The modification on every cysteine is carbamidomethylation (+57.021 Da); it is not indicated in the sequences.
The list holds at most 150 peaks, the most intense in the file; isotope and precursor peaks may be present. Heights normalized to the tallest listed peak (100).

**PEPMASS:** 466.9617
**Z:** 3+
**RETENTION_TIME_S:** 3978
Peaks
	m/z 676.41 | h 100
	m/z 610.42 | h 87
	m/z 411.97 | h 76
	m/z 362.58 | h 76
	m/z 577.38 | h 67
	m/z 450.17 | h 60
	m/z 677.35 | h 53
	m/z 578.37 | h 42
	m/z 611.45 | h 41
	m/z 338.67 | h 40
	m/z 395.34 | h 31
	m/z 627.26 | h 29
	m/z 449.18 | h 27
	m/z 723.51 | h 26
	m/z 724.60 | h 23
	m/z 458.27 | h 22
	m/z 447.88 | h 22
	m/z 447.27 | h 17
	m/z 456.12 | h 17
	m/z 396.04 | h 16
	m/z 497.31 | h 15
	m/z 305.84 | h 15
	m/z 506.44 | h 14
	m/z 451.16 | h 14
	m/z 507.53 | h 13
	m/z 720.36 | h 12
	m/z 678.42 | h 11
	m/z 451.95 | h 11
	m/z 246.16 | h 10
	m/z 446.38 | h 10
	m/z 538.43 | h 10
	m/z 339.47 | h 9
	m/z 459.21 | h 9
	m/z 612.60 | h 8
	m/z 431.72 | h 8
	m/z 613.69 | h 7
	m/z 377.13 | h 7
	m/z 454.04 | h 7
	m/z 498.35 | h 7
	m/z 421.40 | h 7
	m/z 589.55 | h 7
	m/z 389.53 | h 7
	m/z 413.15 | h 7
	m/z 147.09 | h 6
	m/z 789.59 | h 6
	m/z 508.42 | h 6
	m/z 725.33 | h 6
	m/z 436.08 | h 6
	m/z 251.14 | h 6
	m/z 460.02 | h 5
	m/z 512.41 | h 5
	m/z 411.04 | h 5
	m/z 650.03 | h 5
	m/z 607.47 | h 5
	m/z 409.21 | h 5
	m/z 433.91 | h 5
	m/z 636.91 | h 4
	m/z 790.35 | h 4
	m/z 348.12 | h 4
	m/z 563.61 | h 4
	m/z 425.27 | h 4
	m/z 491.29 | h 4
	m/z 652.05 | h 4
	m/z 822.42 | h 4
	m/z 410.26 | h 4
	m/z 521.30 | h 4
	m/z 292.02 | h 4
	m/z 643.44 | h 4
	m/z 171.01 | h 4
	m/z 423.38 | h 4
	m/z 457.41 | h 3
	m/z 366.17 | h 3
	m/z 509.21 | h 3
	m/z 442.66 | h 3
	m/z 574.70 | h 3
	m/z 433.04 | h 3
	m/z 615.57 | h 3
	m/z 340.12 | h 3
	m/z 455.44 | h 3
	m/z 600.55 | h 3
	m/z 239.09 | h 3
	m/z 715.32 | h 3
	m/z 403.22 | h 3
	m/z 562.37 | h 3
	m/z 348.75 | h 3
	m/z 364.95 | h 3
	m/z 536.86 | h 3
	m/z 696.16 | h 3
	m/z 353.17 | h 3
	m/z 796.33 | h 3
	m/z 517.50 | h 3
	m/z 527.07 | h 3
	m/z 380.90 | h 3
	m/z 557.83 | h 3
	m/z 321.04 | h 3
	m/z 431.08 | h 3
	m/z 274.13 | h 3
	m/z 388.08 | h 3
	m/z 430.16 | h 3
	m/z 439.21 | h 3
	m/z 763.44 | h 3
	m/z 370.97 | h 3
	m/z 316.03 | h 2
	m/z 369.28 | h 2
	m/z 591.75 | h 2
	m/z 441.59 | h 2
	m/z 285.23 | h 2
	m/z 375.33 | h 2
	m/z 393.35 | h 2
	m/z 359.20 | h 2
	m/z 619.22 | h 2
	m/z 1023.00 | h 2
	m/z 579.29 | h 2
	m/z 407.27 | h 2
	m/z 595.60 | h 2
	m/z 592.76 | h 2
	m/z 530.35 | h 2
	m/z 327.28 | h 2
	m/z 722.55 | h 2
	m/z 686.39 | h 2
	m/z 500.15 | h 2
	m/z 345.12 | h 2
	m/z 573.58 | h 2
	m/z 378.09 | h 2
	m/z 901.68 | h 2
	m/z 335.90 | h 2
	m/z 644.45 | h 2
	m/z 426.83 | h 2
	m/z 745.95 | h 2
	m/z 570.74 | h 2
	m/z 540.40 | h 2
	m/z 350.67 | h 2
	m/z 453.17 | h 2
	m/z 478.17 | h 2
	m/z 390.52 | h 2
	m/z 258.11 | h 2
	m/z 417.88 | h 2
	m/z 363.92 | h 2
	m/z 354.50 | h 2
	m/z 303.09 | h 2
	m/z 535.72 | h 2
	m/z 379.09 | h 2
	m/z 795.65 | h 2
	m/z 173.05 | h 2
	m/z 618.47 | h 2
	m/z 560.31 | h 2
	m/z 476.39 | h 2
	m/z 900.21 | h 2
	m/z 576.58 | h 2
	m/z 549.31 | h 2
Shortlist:
1) RVALGLIVAEMVK - high
PTMs: none
Error: +14.6 ppm
Bond coverage: 8 of 12
Residues whose order the peaks leave open: R1-A3, L4-G5, E10-M11
Fragment ions: 147.09 [y1+]; 246.16 [y2+]; 305.84 [b6++]; 327.28 [b3+]; 338.67 [y6++]; 362.58 [b7++]; 395.34 [y7++]; 411.97 [b8++]; 447.27 [b9++]; 497.31 [b5+]; 498.35 [b5+ iso1]; 506.44 [y4+]; 577.38 [y5+]; 610.42 [b6+]; 611.45 [b6+ iso1]; 627.26 [b12++]; 676.41 [y6+]; 677.35 [y6+ iso1]; 723.51 [b7+]

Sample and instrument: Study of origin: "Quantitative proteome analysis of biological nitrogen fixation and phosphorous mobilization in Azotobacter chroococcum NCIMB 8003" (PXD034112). Sample conditions: organism: Azotobacter chroococcum; strain: NCIMB 8003; material: cells. The sample was digested using trypsin. Spectra from Orbitrap Fusion, fragmentation method CID. Expect fragment mass errors of up to 0.5 m/z.